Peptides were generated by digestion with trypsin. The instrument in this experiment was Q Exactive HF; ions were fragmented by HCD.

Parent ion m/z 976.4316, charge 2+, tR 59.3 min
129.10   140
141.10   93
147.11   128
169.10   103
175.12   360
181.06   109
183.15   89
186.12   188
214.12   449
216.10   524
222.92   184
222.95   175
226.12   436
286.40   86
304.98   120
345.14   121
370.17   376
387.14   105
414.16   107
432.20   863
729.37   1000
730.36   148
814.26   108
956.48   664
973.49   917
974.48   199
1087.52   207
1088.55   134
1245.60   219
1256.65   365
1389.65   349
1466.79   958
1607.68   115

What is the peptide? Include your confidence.
SQESMGSSANPFPSLPC[Carbamidomethyl]R [0.99]

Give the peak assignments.
175.12 y(1), 216.10 b(2), 345.14 b(3), 370.17 internal-SANP, 414.16 b(4)-H2O, 432.20 y(3), 729.37 y(6), 973.49 y(8), 1087.52 y(9), 1245.60 y(11), 1389.65 y(13)

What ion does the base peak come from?
m/z 729.37 is due to y(6), that is, the last 6 residues (PSLPCR), charge 1+.

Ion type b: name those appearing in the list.
b2 and b3.

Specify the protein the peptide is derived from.
Synaptojanin-1 (Synj1, Q8CHC4), residues 1392 to 1409.

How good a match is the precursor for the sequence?
-4.0 ppm, based on a calculated m/z of 976.4355.